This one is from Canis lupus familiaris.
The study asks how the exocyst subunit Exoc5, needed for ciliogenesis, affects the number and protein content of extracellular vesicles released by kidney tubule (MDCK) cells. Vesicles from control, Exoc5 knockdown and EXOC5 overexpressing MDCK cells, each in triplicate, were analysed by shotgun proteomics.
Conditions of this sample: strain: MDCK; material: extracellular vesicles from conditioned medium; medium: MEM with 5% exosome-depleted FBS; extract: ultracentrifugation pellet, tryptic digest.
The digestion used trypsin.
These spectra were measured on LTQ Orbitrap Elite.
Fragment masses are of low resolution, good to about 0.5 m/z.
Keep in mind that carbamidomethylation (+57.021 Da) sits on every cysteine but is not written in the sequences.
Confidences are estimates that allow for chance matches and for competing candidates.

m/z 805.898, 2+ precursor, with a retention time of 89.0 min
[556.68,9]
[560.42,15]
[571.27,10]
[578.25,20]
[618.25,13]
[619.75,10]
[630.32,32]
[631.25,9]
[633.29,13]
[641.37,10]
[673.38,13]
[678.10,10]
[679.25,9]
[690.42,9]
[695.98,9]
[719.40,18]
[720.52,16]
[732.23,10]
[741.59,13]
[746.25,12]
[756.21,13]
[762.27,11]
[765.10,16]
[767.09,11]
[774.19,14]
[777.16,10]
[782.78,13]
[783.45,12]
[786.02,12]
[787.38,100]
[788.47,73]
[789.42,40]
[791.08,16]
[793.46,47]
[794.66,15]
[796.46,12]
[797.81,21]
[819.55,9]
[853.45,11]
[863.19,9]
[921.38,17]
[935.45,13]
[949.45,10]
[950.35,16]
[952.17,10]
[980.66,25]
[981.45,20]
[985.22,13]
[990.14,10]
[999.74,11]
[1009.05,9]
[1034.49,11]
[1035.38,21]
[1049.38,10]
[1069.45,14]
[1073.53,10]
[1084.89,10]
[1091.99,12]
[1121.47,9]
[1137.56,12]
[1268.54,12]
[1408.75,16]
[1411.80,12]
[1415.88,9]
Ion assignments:
630.32 y6
793.46 y7 +Y
921.38 y8 +Q
1034.49 y9 +L
1411.80 y12 +EFT
690.42 b6
1137.56 b10
1408.75 b12 +DR
673.38 b6-NH3
631.25 y6 13C
794.66 y7 13C
Interpretation: AQEFTLQYGVDRPS
Assignment confidence: confident
Also possible: n/a
Mods: none
Theoretical neutral mass: 1609.7736 Da
Explained intensity: 19%
Bond coverage: 7 of 13
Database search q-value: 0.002
Protein match: E2 ubiquitin-conjugating enzyme (UBE2L6, A0A8P0T0M8)
Precursor neutral mass: 1609.781 Da